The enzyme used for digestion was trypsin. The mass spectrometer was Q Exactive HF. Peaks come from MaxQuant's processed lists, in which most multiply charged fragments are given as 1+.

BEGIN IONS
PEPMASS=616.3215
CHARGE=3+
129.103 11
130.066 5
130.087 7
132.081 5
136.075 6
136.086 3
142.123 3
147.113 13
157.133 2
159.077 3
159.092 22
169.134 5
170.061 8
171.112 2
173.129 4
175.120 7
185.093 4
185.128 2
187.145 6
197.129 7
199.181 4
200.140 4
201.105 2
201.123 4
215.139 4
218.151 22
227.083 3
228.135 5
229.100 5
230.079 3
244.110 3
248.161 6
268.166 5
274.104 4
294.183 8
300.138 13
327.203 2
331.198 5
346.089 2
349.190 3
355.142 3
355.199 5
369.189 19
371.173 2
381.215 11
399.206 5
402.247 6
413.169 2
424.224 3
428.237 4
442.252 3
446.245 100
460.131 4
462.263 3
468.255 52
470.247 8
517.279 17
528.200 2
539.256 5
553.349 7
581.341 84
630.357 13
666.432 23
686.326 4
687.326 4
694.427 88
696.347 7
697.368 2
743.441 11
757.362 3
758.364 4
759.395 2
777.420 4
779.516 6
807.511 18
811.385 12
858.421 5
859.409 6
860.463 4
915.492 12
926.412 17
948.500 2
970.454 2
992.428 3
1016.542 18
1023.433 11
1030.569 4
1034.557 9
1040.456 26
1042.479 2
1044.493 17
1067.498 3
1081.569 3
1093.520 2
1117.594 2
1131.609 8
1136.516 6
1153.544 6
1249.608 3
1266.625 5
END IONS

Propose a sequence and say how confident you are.
RPDVILLNDDDLSYAK
Reliability: near certain, 98%

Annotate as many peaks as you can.
ion	m/z
b6	694.43
b5	581.34
b4	468.26
y9	1040.46
a6	666.43
y2	218.15
b3	369.19
b7	807.51
y8	926.41
y1	147.11
y7	811.39
y1-H2O	129.10
y9-NH3	1023.43
y3	381.22
y1-NH3	130.09
a5	553.35
y10	1153.54
a7	779.52
immonium Y	136.08
y10-NH3	1136.52
internal-LN	228.14
b11	1266.63
y2-NH3	201.12
y2-H2O	200.14
internal-NDDD	460.13
internal-ND	230.08
b11-NH3	1249.61
internal-DDD	346.09